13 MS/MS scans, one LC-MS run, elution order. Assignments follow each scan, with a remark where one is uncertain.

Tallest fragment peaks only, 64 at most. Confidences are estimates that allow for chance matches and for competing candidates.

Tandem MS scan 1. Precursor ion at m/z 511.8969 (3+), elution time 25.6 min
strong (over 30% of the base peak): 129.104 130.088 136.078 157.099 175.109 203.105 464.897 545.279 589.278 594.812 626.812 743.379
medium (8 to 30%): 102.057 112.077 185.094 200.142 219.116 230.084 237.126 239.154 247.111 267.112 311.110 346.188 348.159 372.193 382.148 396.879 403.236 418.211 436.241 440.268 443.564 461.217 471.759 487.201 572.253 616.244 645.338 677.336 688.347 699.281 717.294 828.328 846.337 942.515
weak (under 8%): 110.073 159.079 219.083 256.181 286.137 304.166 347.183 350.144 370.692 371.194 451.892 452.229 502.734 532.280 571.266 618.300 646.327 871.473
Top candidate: HEGYETEVQN[Deamidated]NGR
Estimated confidence: probable, 95%
Formula: C62H92N20O26
Theoretical neutral mass: 1532.6492 Da
Peaks accounted for: y3 = 346.19 | y4 = 461.22 | y5 = 589.28 | y6 = 688.35 | b2 = 267.11 | b4 = 487.20 | b5 = 616.24 | b6 = 717.29 | b7 = 846.34 | y5-NH3 = 572.25 | b6-H2O = 699.28 | b6-H2O^2+ = 350.14 | b7-H2O = 828.33 | immonium E = 102.06 | immonium H = 110.07 | immonium Y = 136.08

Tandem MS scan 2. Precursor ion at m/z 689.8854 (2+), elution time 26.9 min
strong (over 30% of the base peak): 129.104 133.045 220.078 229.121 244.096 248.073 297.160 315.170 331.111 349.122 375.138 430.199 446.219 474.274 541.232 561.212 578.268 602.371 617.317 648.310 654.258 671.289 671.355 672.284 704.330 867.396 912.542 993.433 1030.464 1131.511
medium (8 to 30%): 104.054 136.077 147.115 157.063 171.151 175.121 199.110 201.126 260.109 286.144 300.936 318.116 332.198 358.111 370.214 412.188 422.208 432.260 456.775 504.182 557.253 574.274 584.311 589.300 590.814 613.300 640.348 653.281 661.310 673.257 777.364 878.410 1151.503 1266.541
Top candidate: VVNGN[Ammonia-loss]PNVKPTTR
Estimated confidence: unlikely, 35%
Peaks accounted for: y1 = 175.12 | y4 = 474.27 | y5 = 602.37 | y8 = 912.54 | y8^2+ = 456.78 | y11^2+ = 590.81 | y12^2+ = 640.35 | b4 = 370.21 | b7-NH3 = 661.31 | a2 = 171.15

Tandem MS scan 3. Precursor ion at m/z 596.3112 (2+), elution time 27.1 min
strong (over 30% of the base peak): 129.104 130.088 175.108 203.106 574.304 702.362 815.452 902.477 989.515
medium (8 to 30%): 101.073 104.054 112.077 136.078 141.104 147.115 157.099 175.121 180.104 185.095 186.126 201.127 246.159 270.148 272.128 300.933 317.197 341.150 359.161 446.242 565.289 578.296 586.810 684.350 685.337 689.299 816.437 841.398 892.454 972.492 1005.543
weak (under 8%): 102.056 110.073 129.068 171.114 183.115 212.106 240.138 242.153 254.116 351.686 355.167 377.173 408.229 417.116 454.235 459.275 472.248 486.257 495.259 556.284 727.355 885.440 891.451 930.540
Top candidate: TTSSLQQEAAR
Estimated confidence: confident, 99%
Formula: C47H82N16O20
Theoretical neutral mass: 1190.5891 Da
Peaks accounted for: y1 = 175.12 | y2 = 246.16 | y3 = 317.20 | y4 = 446.24 | y5 = 574.30 | y6 = 702.36 | y6^2+ = 351.69 | y7 = 815.45 | y7^2+ = 408.23 | y8 = 902.48 | y9 = 989.52 | y9^2+ = 495.26 | b2 = 203.11 | b4 = 377.17 | y6-H2O = 684.35 | y6-NH3 = 685.34 | y9-NH3 = 972.49 | y9-H2O^2+ = 486.26 | b2-H2O = 185.10 | b3-H2O = 272.13 | b4-H2O = 359.16 | b5-H2O = 472.25 | a2 = 175.11 | int. SL-H2O = 183.12 | int. SL = 201.13 | int. LQ = 242.15 | immonium Q = 101.07 | immonium E = 102.06

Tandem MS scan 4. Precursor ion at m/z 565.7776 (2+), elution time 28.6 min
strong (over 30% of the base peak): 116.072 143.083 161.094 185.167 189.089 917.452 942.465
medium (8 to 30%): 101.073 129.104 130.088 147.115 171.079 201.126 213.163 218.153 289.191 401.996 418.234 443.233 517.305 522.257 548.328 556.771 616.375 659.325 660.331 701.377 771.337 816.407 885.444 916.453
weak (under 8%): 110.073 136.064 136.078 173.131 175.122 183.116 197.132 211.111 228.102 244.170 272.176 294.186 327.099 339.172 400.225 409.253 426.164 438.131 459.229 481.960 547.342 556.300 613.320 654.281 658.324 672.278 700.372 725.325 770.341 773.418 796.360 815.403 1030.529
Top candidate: STGD[Dehydrated]GDVVEAAK
Estimated confidence: possible, 45%
Runners-up: STGDGD[Dehydrated]VVEAAK [possible, 45%]
Protein's organism: Carnobacterium maltaromaticum
Peaks accounted for, assuming the first: y1 = 147.12 | y2 = 218.15 | y3 = 289.19 | y4 = 418.23 | y5 = 517.31 | y6 = 616.38 | y9 = 885.44 | y10 = 942.47 | y11^2+ = 522.26 | b2 = 189.09 | y1-H2O = 129.10 | y1-NH3 = 130.09 | y2-NH3 = 201.13 | y4-H2O = 400.23 | b2-H2O = 171.08 | b3-H2O = 228.10 | a2 = 161.09 | p-H2O^2+ = 556.77 | int. AA = 143.08 | int. GD[Dehydrated]GD = 327.10

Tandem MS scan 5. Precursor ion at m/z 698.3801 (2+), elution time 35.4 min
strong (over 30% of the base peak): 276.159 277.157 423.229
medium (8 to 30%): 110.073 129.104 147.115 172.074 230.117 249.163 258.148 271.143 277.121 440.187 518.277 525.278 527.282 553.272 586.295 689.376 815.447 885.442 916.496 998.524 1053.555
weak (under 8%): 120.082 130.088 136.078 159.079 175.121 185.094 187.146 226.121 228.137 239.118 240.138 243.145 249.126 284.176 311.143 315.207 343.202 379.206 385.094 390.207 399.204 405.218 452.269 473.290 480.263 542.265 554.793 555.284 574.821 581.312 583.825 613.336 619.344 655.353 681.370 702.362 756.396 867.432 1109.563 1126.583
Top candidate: SAAIHTLNDNLAR
Estimated confidence: confident, 99%
Formula: C58H98N20O20
Theoretical neutral mass: 1394.7266 Da
Protein's organism: Carnobacterium maltaromaticum
Peaks accounted for: y1 = 175.12 | y4 = 473.29 | y6 = 702.36 | y7 = 815.45 | y8 = 916.50 | y9 = 1053.56 | y9^2+ = 527.28 | y10^2+ = 583.83 | y11^2+ = 619.34 | b2 = 159.08 | b3 = 230.12 | b4 = 343.20 | b5 = 480.26 | b6 = 581.31 | y9-H2O^2+ = 518.28 | y10-H2O^2+ = 574.82 | a4 = 315.21 | a5 = 452.27 | p-H2O^2+ = 689.38 | immonium H = 110.07

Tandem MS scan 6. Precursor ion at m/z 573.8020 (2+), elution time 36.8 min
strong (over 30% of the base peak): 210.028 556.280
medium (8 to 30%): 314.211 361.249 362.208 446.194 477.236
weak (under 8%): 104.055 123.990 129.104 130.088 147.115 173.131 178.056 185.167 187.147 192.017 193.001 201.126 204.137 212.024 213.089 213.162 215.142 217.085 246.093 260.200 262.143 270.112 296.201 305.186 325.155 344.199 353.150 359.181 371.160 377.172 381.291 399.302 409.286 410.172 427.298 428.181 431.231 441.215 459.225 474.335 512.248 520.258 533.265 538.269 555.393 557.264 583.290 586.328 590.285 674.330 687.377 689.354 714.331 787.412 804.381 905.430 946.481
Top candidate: SIMQTPQVDK
Estimated confidence: possible, 40%
Runners-up: MNLIQENQR isolated at M+1 [unlikely, 5%]
Peaks accounted for, assuming the first: y1 = 147.12 | y2 = 262.14 | y5 = 586.33 | y6 = 687.38 | y8 = 946.48 | b2 = 201.13 | y1-H2O = 129.10 | y1-NH3 = 130.09 | a2 = 173.13 | immonium M = 104.06

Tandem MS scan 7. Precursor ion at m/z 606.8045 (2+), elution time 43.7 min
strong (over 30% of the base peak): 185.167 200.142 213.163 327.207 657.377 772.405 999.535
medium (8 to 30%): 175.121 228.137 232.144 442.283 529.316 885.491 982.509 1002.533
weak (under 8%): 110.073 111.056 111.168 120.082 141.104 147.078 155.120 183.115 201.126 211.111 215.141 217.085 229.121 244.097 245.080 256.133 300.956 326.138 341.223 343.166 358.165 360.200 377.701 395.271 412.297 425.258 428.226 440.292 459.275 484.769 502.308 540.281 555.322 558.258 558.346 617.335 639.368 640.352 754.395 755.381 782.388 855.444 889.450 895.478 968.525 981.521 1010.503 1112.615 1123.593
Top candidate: DELTHDLVDR
Estimated confidence: probable, 85%
Formula: C50H81N15O20
Theoretical neutral mass: 1211.5782 Da
Peaks accounted for: y1 = 175.12 | y4 = 502.31 | y5 = 617.34 | y6 = 754.40 | y6^2+ = 377.70 | y7 = 855.44 | y7^2+ = 428.23 | y8 = 968.53 | y8^2+ = 484.77 | b2 = 245.08 | b3 = 358.17 | y9-H2O^2+ = 540.28 | a2 = 217.09 | immonium H = 110.07

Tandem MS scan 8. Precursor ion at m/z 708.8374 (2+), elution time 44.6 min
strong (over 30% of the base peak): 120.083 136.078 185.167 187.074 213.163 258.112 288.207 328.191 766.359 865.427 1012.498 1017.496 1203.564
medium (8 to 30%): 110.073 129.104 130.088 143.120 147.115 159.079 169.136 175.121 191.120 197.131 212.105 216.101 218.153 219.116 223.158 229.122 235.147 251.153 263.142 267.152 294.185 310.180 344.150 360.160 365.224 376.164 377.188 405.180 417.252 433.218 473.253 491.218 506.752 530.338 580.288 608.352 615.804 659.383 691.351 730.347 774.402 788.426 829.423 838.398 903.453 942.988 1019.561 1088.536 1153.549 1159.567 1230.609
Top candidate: GEAFFVD[Dehydrated]EHDLR
Estimated confidence: unlikely, 35%
Runners-up: GEAFFVDEHD[Dehydrated]LR [unlikely, 35%]; GEAFFVDE[Dehydrated]HDLR [unlikely, 15%]
Peaks accounted for, assuming the first: y1 = 175.12 | y2 = 288.21 | y6 = 766.36 | y7 = 865.43 | y7^2+ = 433.22 | y8 = 1012.50 | y8^2+ = 506.75 | y9 = 1159.57 | y9^2+ = 580.29 | y10 = 1230.61 | y10^2+ = 615.80 | b2 = 187.07 | b3 = 258.11 | b4 = 405.18 | a2 = 159.08 | a4 = 377.19 | int. AF-CO = 191.12 | int. AF = 219.12 | int. DL = 229.12 | immonium H = 110.07 | immonium F = 120.08

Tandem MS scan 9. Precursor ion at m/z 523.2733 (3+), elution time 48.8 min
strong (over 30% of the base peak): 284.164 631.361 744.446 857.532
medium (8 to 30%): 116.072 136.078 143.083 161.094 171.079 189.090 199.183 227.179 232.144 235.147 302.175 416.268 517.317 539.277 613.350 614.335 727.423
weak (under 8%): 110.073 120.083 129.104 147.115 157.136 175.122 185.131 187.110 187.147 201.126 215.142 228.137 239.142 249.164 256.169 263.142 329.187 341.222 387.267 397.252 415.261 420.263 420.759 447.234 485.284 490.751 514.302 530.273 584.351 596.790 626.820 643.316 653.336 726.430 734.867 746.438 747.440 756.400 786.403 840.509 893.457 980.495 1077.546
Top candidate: VYIDPSHLELED[Dehydrated]R
Estimated confidence: possible, 45%
Runners-up: VYIDPSHLELE[Dehydrated]DR [unlikely, 20%]; VYIDPSHLE[Dehydrated]LEDR [unlikely, 20%]
Protein's organism: Carnobacterium maltaromaticum
Peaks accounted for, assuming the first: y1 = 175.12 | y5 = 643.32 | y6 = 756.40 | y7 = 893.46 | y7^2+ = 447.23 | y8 = 980.50 | y8^2+ = 490.75 | y9 = 1077.55 | y9^2+ = 539.28 | y10^2+ = 596.79 | y11^2+ = 653.34 | y12^2+ = 734.87 | b2 = 263.14 | y9-H2O^2+ = 530.27 | a2 = 235.15 | immonium H = 110.07 | immonium Y = 136.08

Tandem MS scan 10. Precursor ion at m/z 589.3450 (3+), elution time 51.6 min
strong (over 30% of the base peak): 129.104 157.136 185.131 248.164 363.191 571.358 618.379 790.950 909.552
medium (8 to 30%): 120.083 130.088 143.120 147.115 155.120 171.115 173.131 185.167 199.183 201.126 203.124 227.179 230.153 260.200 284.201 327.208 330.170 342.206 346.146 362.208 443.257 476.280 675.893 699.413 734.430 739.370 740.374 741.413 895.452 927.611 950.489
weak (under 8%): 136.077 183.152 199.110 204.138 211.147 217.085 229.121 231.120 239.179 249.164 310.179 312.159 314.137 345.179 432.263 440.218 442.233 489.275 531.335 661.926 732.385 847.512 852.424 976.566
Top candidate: AIVMDPTKPLPINDLK isolated at M+1
Estimated confidence: confident, 99%
Formula: C80H137N19O23S
Theoretical neutral mass: 1763.9855 Da
Protein's organism: Carnobacterium maltaromaticum
Peaks accounted for: y1 = 147.12 | y2 = 260.20 | y4 = 489.28 | y6 = 699.41 | y8 = 909.55 | y11^2+ = 618.38 | y12^2+ = 675.89 | y13^2+ = 741.41 | y14^2+ = 790.95 | b2 = 185.13 | b3 = 284.20 | y1-H2O = 129.10 | y1-NH3 = 130.09 | a2 = 157.14 | int. DPT = 314.14 | int. PTK = 327.21 | int. VMD = 346.15 | int. PIND = 440.22 | int. DPTK = 442.23

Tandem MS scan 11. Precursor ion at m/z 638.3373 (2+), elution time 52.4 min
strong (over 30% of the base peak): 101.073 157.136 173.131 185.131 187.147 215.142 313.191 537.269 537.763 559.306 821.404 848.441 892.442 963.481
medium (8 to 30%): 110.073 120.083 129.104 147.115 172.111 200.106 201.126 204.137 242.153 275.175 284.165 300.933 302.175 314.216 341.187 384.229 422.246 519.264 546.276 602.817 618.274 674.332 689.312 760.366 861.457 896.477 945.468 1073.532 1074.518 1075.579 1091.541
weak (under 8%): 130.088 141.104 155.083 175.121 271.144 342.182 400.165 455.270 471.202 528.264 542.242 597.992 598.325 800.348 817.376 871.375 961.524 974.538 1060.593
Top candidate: ALQAAFDHFAGK
Estimated confidence: confident, 99%
Formula: C59H86N16O16
Theoretical neutral mass: 1274.6408 Da
Protein's organism: Carnobacterium maltaromaticum
Peaks accounted for: y1 = 147.12 | y2 = 204.14 | y3 = 275.18 | y4 = 422.25 | y5 = 559.31 | y6 = 674.33 | y7 = 821.40 | y8 = 892.44 | y9 = 963.48 | y10 = 1091.54 | y10^2+ = 546.28 | y11^2+ = 602.82 | b2 = 185.13 | b3 = 313.19 | b4 = 384.23 | b5 = 455.27 | y1-H2O = 129.10 | y1-NH3 = 130.09 | y9-H2O = 945.47 | y10-H2O = 1073.53 | y10-NH3 = 1074.52 | y10-H2O^2+ = 537.27 | y10-NH3^2+ = 537.76 | a2 = 157.14 | int. QA-CO = 172.11 | int. QA = 200.11 | int. LQ = 242.15 | int. QAA = 271.14 | int. FDH = 400.17 | int. AFDH = 471.20 | immonium Q = 101.07 | immonium H = 110.07 | immonium F = 120.08

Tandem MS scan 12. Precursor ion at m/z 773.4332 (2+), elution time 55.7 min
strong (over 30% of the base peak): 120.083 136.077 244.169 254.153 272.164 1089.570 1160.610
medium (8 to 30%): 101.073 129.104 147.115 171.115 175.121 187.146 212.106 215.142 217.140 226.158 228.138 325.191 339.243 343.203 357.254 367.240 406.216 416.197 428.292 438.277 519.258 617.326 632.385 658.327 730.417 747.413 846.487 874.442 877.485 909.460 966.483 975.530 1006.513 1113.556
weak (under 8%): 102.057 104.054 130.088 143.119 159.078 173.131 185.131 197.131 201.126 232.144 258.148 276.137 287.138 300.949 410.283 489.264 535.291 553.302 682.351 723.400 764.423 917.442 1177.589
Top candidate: LGTLANEVN[Deamidated]GFALPK isolated at M+1
Estimated confidence: probable, 90%
Formula: C70H113N17O22
Theoretical neutral mass: 1543.8246 Da
Protein's organism: Carnobacterium maltaromaticum
Peaks accounted for: y1 = 147.12 | y2 = 244.17 | y3 = 357.25 | y4 = 428.29 | y6 = 632.39 | y7 = 747.41 | y8 = 846.49 | y9 = 975.53 | y10 = 1089.57 | y11 = 1160.61 | b2 = 171.12 | b3 = 272.16 | y1-H2O = 129.10 | y1-NH3 = 130.09 | y2-H2O = 226.16 | y3-H2O = 339.24 | y4-H2O = 410.28 | b3-H2O = 254.15 | b4-H2O = 367.24 | b5-H2O = 438.28 | b6-NH3 = 553.30 | b7-NH3 = 682.35 | a2 = 143.12 | p-NH3^2+ = 764.42 | int. GT = 159.08 | int. LA = 185.13 | int. TL-CO = 187.15 | int. TL-H2O = 197.13 | int. TL = 215.14 | int. GFA = 276.14 | int. GTLA = 343.20 | immonium E = 102.06 | immonium F = 120.08

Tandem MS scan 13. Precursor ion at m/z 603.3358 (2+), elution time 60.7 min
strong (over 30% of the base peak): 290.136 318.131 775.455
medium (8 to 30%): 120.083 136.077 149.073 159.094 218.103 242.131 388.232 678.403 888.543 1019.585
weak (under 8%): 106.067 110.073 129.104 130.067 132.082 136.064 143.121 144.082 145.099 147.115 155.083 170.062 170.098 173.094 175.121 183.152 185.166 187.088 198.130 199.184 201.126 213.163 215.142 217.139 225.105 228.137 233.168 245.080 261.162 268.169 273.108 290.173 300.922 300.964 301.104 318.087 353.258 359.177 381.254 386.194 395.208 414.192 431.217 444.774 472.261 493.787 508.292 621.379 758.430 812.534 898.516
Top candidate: WMLPGLIYGR
Estimated confidence: confident, 99%
Formula: C58H88N14O12S
Theoretical neutral mass: 1204.6427 Da
Protein's organism: Carnobacterium maltaromaticum
Peaks accounted for: y1 = 175.12 | y3 = 395.21 | y4 = 508.29 | y5 = 621.38 | y6 = 678.40 | y7 = 775.46 | y7^2+ = 388.23 | y8 = 888.54 | y8^2+ = 444.77 | y9 = 1019.59 | b2 = 318.13 | b3 = 431.22 | y7-NH3 = 758.43 | a2 = 290.14 | int. PG = 155.08 | int. LPG = 268.17 | int. LPGL = 381.25 | immonium Y = 136.08 | immonium W = 159.09

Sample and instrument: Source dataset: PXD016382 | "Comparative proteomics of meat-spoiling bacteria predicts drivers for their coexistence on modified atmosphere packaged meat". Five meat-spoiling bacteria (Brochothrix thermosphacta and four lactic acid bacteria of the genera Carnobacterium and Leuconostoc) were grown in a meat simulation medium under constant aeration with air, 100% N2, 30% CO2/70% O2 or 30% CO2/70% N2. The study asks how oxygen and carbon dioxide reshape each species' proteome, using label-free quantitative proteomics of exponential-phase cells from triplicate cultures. Proteins were digested with trypsin. Precursors were fragmented using HCD; instrument: Q Exactive HF-X.